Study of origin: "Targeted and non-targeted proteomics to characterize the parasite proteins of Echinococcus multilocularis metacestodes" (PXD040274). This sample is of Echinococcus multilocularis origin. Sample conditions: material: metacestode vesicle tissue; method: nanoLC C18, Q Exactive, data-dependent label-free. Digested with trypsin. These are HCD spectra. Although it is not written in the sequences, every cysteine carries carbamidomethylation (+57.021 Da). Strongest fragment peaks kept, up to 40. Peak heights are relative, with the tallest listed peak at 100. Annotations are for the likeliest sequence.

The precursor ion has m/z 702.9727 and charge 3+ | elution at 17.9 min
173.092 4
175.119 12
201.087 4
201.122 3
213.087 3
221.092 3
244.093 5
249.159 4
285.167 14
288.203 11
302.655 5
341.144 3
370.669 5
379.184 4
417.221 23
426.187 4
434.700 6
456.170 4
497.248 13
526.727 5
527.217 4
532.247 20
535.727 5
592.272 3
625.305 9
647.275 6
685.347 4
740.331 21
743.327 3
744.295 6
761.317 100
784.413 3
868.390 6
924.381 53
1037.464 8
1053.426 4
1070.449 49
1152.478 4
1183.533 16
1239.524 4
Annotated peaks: 175.12 [y1], 417.22 [y3], 532.25 [y4], 647.28 [y5], 761.32 [y7], 924.38 [y8], 1037.46 [y9], 1239.52 [y11], 285.17 [b3], 497.25 [b5], 625.31 [b6], 740.33 [b7], 370.67 [b7^2+], 868.39 [b8], 434.70 [b8^2+], 1070.45 [b10], 535.73 [b10^2+], 1183.53 [b11], 592.27 [b11^2+], 744.30 [y7-17], 426.19 [b8-17^2+], 1053.43 [b10-17], 526.73 [b10-18^2+], 527.22 [b10-17^2+], 213.09 [internal PD], 221.09 [internal YG], 244.09 [internal DQ], 341.14 [internal PDQ], 456.17 [internal PDQD]
Best match: AGRPDQDQSDLYGGDDNQR (prob. 99%)
Modified residues: none | Chemical formula: C83H127N29O36 | Precursor mass error: -1.7 ppm | Bonds covered: 12 of 18 | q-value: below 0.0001 | From protein: Expressed conserved protein (EmuJ_000573000, A0A068Y567) | Position in protein: 3060-3078 | Taxon: Echinococcus multilocularis | Measured neutral mass: 2105.896 Da | Residues the ladder does not order: A1-R3, P4-D5, S9-D10, N17-Q18